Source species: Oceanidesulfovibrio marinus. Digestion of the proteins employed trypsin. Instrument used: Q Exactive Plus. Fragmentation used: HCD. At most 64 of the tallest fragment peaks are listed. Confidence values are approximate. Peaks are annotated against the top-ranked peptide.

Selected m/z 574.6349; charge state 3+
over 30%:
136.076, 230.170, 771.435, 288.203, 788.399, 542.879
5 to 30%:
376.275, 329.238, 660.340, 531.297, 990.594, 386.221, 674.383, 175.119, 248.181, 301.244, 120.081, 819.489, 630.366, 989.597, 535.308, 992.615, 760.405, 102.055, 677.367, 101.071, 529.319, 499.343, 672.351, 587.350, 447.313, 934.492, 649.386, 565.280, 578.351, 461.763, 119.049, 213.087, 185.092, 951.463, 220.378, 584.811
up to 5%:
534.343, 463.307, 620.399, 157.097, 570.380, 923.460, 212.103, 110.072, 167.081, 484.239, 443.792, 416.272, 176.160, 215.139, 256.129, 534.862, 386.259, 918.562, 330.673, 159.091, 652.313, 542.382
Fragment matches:
  101.071 imm Q
  102.055 imm E
  136.076 imm Y
  157.097 PS-CO internal
  167.081 PS-H2O internal
  175.119 y1
  185.092 PS internal
  230.170 cleaved tag
  256.129 PSA internal
  288.203 y2
  301.244 a1
  329.238 b1
  386.221 y7 2+
  416.272 b2
  484.239 PSALD internal
  531.297 b3
  587.350 y5
  660.340 b4
  674.383 y6
  760.405 a5
  771.435 y7
  788.399 b5
  934.492 y8
  951.463 b6
Leading candidate: [TMT6plex]-VSDEQYPSALDLR
Est. probability: 99%
Elemental formula: C72[13C]4H121N18[15N]O26 | Explained intensity: 61% | Bond coverage: 10 of 12 | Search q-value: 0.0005 | Precursor neutral mass: 1720.883 Da | Order not shown by the fragments: A9-D11